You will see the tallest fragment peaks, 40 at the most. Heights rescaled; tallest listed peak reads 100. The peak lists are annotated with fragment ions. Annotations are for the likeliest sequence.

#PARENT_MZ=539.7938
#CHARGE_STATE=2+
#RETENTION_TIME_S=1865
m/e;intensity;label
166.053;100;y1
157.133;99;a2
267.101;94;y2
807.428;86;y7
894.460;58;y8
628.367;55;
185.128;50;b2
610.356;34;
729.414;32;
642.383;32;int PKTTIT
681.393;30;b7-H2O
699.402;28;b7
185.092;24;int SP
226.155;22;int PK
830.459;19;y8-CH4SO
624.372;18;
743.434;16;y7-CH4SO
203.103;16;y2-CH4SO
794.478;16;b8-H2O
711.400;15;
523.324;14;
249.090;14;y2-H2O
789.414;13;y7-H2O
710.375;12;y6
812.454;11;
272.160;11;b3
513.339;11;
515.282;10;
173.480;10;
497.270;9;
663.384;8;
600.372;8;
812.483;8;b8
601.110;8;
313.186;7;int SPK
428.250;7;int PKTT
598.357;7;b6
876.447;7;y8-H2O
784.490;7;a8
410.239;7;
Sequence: ALSPKTTITM(ox) (prob. 0.99)
Modifications: oxidation on M10
Chemical formula: C46H83N11O16S
Monoisotopic mass: 1077.5740 Da
Matched intensity: 76%
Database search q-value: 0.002
From protein: Protein FAM98B (FAM98B, Q52LJ0)
Residues: 259-268
Taxon: Homo sapiens
Measured neutral mass: 1077.573 Da
Order not shown by the fragments: A1-L2, K5-T6

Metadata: Organism: Homo sapiens. Conditions of this sample: run type: fraction series; strain: SK-N-MC expressing HLA-A*02:01; material: cells; health: Ewing sarcoma; treatment: untreated; extract: HLA class I peptides (bb7.2 immunoprecipitation); fraction: 6. Protease digestion: not performed. Spectra from Orbitrap Fusion.